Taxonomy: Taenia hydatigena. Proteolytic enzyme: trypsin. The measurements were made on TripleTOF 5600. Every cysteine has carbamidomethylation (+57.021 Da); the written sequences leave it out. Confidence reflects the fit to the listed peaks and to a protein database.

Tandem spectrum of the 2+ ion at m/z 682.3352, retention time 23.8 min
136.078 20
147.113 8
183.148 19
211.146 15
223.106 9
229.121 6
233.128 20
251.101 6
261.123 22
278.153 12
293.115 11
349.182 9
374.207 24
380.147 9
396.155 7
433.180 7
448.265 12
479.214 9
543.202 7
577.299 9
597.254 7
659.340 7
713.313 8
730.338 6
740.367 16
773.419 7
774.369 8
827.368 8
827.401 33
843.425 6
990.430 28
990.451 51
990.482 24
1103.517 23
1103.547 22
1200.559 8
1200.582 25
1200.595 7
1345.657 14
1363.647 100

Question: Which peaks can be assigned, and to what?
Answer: y8 = 990.45, y7 = 827.40, b3 = 374.21, b2 = 261.12, y9 = 1103.55, a2 = 233.13, imm(Y) = 136.08, y6 = 740.37, y2 = 278.15, y4 = 448.27, SYE internal = 380.15, y5 = 577.30, SYEV internal = 479.21, y1 = 147.11, y10 = 1200.60

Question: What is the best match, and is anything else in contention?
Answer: YPIYSYEVAMK (0.99)

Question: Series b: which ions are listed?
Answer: b2 and b3.

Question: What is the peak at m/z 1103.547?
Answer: m/z 1103.547 is labelled y9, which refers to the last 9 residues (IYSYEVAMK), charge 1+.